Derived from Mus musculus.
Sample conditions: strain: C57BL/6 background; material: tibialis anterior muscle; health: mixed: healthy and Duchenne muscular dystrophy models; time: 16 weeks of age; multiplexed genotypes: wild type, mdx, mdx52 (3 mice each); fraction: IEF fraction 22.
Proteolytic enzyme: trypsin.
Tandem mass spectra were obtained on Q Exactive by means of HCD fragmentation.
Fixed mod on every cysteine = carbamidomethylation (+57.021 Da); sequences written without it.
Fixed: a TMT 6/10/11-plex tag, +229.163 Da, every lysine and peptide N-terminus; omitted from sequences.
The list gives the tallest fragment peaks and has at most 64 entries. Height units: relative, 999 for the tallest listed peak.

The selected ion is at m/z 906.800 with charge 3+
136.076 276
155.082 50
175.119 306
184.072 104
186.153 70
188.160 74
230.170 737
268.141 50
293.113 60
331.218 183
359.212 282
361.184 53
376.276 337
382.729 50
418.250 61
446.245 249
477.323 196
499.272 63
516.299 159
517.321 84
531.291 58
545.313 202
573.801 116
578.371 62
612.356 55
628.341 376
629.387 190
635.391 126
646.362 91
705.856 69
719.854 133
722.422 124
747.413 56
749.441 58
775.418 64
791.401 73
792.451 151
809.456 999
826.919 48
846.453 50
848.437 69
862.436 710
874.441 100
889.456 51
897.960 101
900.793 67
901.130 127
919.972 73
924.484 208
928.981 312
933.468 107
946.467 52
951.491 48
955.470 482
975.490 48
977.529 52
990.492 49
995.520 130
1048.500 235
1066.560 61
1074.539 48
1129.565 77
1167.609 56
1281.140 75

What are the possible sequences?
ESVTTDAGRYEITAAN[+0.9840]SSGTTK, confident

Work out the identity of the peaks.
809.456 y6 | 230.170 whole tag | 862.436 b6 | 955.470 b16^2 | 376.276 y1 | 928.981 y16^2 | 359.212 b1 | 136.076 imm Y | 446.245 b2 | 924.484 y7 | 545.313 b3 | 477.323 y2 | 331.218 a1 | 719.854 b11^2 | 995.520 y8 | 901.130 p-NH3^3 | 635.391 y4 | 722.422 y5 | 573.801 b9^2 | 933.468 b7 | 897.960 b15^2 | 646.362 b4 | 517.321 a3 | 1129.565 b9-NH3 | 919.972 y16-H2O^2 | 900.793 p-H2O^3 | 578.371 y3 | 418.250 a2 | 1066.560 y9 | 293.113 int YE | 1167.609 y10 | 747.413 b5 | 946.467 b16-H2O^2 | 990.492 b8 | 826.919 b13^2

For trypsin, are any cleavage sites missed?
1 missed: after R9.

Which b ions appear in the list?
b1, b2, b3, b4, b5, b6, b7, b8, b9, b11, b13, b15 and b16.

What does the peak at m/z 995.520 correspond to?
That's y8 at m/z 995.520, in other words the last 8 residues (ANSSGTTK), charge 1+.